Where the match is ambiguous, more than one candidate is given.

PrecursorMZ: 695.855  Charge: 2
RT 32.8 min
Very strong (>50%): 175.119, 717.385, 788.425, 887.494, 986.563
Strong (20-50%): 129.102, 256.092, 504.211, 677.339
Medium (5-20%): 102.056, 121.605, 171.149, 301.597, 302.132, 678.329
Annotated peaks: 175.119 y1 +R; 717.385 y6; 788.425 y7 +A; 887.494 y8 +V; 986.563 y9 +V; 504.211 b5; 256.092 b3-H2O; 102.056 imm(E)
Leading candidate: GSEMVVAGKLQ[+0.9840]DR
Estimated confidence: probable
Close rivals: none found
PTMs: deamidation on Q11
Calculated mass: 1389.6922 Da
Intensity explained: 76%
Bond coverage: 5 of 12
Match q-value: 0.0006
Observed mass: 1389.695 Da
Residues whose order the peaks leave open: G1-M4, G8-D12

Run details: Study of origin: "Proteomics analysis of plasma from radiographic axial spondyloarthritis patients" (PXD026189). This sample is of Homo sapiens origin. Experimental condition: material: depleted plasma; treatment: adalimumab; clinical group: axial spondyloarthritis, responder. The proteins had been digested by trypsin. Source instrument: Q Exactive HF.